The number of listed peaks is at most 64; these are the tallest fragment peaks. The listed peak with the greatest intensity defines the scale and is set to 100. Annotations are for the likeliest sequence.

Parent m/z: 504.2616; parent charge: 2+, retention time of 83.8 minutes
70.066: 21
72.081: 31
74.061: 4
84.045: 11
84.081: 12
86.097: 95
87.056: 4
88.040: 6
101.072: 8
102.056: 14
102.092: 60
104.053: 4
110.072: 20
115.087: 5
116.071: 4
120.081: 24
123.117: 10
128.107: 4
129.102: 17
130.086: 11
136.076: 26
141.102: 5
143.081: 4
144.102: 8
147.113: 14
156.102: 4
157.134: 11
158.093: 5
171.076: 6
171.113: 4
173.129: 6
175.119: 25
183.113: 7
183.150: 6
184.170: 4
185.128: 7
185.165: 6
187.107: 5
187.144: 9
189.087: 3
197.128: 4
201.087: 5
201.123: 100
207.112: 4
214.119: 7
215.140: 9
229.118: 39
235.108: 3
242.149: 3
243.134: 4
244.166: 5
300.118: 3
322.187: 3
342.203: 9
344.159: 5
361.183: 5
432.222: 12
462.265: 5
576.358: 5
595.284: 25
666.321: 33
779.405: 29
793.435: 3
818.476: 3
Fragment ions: 201.123 = a2 | 86.097 = immonium L/I | 229.118 = b2 | 666.321 = y6 | 779.405 = y7 | 136.076 = immonium Y | 595.284 = y5 | 175.119 = y1 | 102.056 = immonium E | 432.222 = y4 | 84.045 = immonium E-H2O | 157.134 = internal LA-CO | 342.203 = b3 | 185.128 = internal LA | 88.040 = a1 | 361.183 = y3 | 344.159 = y3-NH3 | 158.093 = y1-NH3 | 207.112 = internal AY-CO | 235.108 = internal AY
Putative IDs:
1) DILAYAGER, confident
Chemical formula: C44H70N12O15; Calculated monoisotopic mass: 1006.5084 Da; Bond coverage: 6 of 8; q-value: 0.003; Protein's organism: Caenorhabditis elegans; Stretches of unproven order: D1-I2, G7-E8

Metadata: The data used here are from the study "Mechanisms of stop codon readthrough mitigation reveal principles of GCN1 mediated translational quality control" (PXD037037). Species in the dataset: Caenorhabditis elegans and Homo sapiens. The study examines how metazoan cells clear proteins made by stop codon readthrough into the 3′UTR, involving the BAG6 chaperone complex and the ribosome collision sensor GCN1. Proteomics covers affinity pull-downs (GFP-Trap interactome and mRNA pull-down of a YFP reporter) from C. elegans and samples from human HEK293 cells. Cleavage enzyme: trypsin. Spectra were acquired by HCD fragmentation; the instrument was Q Exactive HF.